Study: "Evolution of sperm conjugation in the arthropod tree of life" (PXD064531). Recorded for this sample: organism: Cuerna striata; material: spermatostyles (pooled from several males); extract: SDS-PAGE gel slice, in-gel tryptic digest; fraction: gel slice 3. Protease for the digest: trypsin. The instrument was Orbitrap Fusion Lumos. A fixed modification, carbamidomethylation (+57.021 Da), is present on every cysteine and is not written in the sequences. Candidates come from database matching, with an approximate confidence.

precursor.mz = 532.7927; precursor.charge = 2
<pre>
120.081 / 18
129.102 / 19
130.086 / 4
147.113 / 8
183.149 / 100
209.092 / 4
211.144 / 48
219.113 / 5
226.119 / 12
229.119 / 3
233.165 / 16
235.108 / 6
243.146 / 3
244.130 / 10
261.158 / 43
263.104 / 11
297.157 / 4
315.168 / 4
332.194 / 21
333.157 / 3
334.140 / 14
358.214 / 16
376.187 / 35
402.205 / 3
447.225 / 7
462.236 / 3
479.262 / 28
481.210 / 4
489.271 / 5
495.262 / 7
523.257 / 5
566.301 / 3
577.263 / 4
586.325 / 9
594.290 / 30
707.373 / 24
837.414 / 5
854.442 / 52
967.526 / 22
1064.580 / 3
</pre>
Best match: PLFLDFANK
Reliability: very high
Other candidates: nothing close
Mods: none
Chemical formula: C52H77N11O13
Theoretical neutral mass: 1063.5702 Da
Precursor mass error: +0.6 ppm
Share of listed intensity explained: 91%
Protein: Cytosol aminopeptidase (g.23098, A0A1B6G7K8)
Residues: 419-427
Measured neutral mass: 1063.571 Da
Cleavage: one end was not made by the enzyme
Order taken from the database: none
Identified fragments:
  183.149 a2
  854.442 y7
  211.144 b2
  261.158 y2
  376.187 FLD internal
  594.290 y5
  479.262 y4
  707.373 y6
  967.526 y8
  332.194 y3
  129.102 y1-H2O
  120.081 Imm-F
  358.214 b3
  334.140 DFA internal
  263.104 DF internal
  244.130 y2-NH3
  586.325 b5
  147.113 y1
  447.225 LDFA internal
  235.108 DF-CO internal
  523.257 FLDF internal
  489.271 LFLD internal
  219.113 FA internal
  837.414 y7-NH3
  130.086 y1-NH3
  577.263 y5-NH3
  315.168 y3-NH3
  462.236 y4-NH3
  1064.580 precursor
  243.146 y2-H2O
  229.119 LD internal
  333.157 FAN internal